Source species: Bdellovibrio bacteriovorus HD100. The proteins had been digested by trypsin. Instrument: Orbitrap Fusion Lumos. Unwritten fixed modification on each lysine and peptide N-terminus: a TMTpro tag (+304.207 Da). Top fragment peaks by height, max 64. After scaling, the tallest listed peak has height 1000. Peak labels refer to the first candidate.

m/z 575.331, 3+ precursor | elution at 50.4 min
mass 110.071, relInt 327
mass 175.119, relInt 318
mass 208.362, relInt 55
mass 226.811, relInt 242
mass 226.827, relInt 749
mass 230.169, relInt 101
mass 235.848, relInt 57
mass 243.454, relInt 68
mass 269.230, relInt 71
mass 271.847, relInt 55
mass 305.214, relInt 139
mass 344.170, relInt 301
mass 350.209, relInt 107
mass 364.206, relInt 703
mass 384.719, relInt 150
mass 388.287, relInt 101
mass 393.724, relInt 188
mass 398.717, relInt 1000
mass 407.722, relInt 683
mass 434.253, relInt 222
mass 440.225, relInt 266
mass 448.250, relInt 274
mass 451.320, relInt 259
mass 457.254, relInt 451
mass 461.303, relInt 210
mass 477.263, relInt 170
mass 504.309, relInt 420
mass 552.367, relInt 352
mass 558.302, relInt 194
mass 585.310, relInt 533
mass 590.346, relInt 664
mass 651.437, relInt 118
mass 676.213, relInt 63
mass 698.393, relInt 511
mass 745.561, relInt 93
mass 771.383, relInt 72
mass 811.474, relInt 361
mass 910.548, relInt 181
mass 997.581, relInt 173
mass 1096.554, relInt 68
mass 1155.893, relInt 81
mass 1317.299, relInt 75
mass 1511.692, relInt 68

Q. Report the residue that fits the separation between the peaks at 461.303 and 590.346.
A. It works out to 129.043, which fits glutamate (E) (residue mass 129.043).

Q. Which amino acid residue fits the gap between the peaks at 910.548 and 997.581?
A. The spacing of 87.033 matches serine (S), whose residue mass is 87.032.

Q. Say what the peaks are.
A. 175.119 = y1, 457.254 = y4, 585.310 = y6, 698.393 = y7, 811.474 = y8, 910.548 = y9, 997.581 = y10, 461.303 = b2, 590.346 = b3, 364.206 = b4^2, 407.722 = b5^2, 440.225 = y4-NH3, 398.717 = b5-H2O^2, 448.250 = b6-H2O^2, 110.071 = immonium H, 305.214 = tag ion

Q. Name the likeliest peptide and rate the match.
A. {"GVEHSVILGAPGQR": 0.99}

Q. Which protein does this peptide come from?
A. PhoD-like phosphatase metallophosphatase domain-containing protein (Bd2384, Q6MKK4), residues 174 to 187.

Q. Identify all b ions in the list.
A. b2, b3, b4 and b5.

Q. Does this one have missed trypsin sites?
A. No site was missed.

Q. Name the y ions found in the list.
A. y1, y4, y6, y7, y8, y9 and y10.